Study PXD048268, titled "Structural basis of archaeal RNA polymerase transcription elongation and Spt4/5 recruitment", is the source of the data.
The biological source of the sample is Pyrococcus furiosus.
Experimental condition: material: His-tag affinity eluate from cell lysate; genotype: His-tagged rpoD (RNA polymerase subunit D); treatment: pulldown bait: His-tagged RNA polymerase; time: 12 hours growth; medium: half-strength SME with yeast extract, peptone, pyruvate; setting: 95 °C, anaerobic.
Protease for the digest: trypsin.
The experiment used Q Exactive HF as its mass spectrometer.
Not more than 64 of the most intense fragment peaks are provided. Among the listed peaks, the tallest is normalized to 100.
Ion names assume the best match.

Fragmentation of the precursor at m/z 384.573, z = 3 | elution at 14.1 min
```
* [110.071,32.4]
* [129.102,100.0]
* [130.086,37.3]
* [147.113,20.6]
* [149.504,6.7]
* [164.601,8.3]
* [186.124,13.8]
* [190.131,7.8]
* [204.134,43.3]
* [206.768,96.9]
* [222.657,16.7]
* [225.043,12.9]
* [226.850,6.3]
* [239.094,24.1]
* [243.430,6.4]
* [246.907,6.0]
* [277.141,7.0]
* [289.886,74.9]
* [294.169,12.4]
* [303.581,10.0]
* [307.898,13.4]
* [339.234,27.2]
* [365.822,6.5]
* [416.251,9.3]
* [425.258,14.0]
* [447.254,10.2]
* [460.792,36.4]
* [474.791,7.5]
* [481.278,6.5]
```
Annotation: 147.113 = y1, 204.134 = y2, 447.254 = y5, 294.169 = b2, 425.258 = b8++, 474.791 = b9++, 129.102 = y1-H2O, 130.086 = y1-NH3, 186.124 = y2-H2O, 277.141 = b2-NH3, 416.251 = b8-H2O++, 110.071 = immonium H
Candidate sequences: {"HRLKGLSGVGK": "confident"}
Mods: none | Monoisotopic mass: 1150.6935 Da | Backbone bonds with an ion: 5 of 10 | Protein: DNA-directed RNA polymerase subunit Rpo1C (rpo1C, Q8U0M5) | Location: 223-233 | Measured neutral mass: 1150.697 Da | Residues the ladder does not order: H1-R2, L3-L6, S7-G8